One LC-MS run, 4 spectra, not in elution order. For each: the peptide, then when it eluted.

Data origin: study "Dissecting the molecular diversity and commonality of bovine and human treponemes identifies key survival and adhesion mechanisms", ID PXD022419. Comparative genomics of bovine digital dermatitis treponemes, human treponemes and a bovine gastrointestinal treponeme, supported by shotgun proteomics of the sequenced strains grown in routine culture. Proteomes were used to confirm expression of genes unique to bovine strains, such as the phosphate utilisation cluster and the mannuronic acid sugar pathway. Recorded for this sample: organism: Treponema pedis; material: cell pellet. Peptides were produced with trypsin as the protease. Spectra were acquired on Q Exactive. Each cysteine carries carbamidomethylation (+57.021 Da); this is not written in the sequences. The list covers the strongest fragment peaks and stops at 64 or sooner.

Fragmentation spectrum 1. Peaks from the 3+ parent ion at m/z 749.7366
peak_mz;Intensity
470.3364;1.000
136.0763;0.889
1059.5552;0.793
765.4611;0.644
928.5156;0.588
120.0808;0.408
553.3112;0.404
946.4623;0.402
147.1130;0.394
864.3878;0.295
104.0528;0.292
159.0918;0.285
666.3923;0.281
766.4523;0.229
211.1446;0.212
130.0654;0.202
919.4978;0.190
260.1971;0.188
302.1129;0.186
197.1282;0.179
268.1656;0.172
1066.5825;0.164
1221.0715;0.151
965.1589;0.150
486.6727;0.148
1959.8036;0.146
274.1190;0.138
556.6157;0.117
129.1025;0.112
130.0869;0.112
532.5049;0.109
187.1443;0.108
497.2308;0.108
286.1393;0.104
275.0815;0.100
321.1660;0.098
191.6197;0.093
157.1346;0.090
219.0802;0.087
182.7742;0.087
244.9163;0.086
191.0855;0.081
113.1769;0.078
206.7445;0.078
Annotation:
m/z 147.11: y1
m/z 260.20: y2
m/z 187.14: y3++
m/z 470.34: y4
m/z 946.46: y8
m/z 1059.56: y9
m/z 553.31: b5
m/z 666.39: b6
m/z 765.46: b7
m/z 928.52: b8
m/z 129.10: y1-H2O
m/z 130.09: y1-NH3
m/z 157.13: a2
m/z 211.14: internal-PL
m/z 275.08: internal-NC
m/z 104.05: Imm-M
m/z 136.08: Imm-Y
Sequence: AIRPDIVYM(ox)LINCSDPLLK (0.99)
Recorded at 73.4 min

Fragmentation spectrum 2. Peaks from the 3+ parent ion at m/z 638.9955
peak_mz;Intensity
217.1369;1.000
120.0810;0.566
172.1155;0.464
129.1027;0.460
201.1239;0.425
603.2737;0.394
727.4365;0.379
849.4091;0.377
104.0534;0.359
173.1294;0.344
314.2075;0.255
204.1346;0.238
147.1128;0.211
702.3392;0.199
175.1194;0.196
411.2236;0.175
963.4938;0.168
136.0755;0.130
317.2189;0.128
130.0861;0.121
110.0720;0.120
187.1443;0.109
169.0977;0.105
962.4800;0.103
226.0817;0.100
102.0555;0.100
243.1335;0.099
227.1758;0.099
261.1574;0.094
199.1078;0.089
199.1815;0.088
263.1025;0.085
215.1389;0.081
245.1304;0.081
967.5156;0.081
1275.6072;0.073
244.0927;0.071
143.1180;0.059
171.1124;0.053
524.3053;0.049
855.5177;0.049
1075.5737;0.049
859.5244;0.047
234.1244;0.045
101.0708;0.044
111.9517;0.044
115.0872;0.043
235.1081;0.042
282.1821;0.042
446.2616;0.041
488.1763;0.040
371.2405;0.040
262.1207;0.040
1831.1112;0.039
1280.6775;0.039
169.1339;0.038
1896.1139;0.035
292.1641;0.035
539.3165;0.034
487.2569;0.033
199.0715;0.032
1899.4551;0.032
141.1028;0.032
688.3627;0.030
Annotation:
m/z 147.11: y1
m/z 204.13: y2
m/z 317.22: y3
m/z 446.26: y4
m/z 727.44: y7
m/z 245.13: b2
m/z 129.10: y1-H2O
m/z 130.09: y1-NH3
m/z 217.14: a2
m/z 282.18: internal-PAL
m/z 411.22: internal-PALE
m/z 524.31: internal-PALEL
m/z 102.06: Imm-E
m/z 104.05: Imm-M
m/z 120.08: Imm-F
m/z 136.08: Imm-Y
Sequence: MIENFDFYKPALELGK (0.99)
Looks chimeric with: SILLFVPESDR, 2+, precursor 638.35. Ions: y1 175.12, b2 201.12, b3 314.21, y5 603.27, y6 702.34, y7 849.41, y9 1075.57
Recorded at 57.5 min

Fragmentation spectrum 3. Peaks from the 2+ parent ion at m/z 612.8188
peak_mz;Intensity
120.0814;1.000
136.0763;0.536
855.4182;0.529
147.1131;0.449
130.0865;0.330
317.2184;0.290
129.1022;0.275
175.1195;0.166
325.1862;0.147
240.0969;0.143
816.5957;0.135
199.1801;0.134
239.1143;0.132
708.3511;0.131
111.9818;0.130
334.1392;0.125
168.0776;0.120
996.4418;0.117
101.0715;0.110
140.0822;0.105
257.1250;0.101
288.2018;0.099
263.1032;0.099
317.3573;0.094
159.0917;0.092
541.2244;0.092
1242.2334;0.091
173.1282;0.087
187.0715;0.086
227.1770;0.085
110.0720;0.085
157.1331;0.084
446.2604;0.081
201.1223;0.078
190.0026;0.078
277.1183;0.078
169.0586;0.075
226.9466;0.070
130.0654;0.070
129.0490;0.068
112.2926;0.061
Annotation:
m/z 147.11: y1
m/z 317.22: y3
m/z 446.26: y4
m/z 708.35: y6
m/z 855.42: y7
m/z 257.13: b3
m/z 129.10: y1-H2O
m/z 130.09: y1-NH3
m/z 168.08: b2-H2O
m/z 169.06: b2-NH3
m/z 239.11: b3-H2O
m/z 240.10: b3-NH3
m/z 101.07: a1
m/z 187.07: internal-EG
m/z 263.10: internal-FD
m/z 277.12: internal-FE
m/z 334.14: internal-FEG
m/z 120.08: Imm-F
Sequence: QGAIFDFEGIK (0.99)
Recorded at 54.9 min

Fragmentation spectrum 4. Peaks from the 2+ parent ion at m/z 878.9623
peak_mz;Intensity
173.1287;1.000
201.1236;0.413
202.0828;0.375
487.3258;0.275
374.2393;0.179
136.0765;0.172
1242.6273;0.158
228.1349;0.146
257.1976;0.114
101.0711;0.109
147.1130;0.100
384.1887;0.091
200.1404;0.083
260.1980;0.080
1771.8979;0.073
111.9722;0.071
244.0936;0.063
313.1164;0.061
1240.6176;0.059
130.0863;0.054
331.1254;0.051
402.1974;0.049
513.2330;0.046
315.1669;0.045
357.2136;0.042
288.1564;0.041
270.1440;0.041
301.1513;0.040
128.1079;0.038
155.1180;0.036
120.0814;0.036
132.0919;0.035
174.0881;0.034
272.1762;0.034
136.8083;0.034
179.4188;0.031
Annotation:
m/z 147.11: y1
m/z 260.20: y2
m/z 374.24: y3
m/z 487.33: y4
m/z 1242.63: y10
m/z 201.12: b2
m/z 288.16: b3
m/z 402.20: b4
m/z 130.09: y1-NH3
m/z 357.21: y3-NH3
m/z 270.14: b3-H2O
m/z 384.19: b4-H2O
m/z 173.13: a2
m/z 174.09: internal-SN-CO
m/z 200.14: internal-NI-CO
m/z 202.08: internal-SN
m/z 228.13: internal-NI
m/z 244.09: internal-NE
m/z 301.15: internal-VSN
m/z 313.12: internal-NES-H2O
m/z 315.17: internal-SNI
m/z 331.13: internal-NES
m/z 513.23: internal-SYYV
m/z 136.08: Imm-Y
Sequence: TVSNINESYYVLNLK (0.99)
Recorded at 51.6 min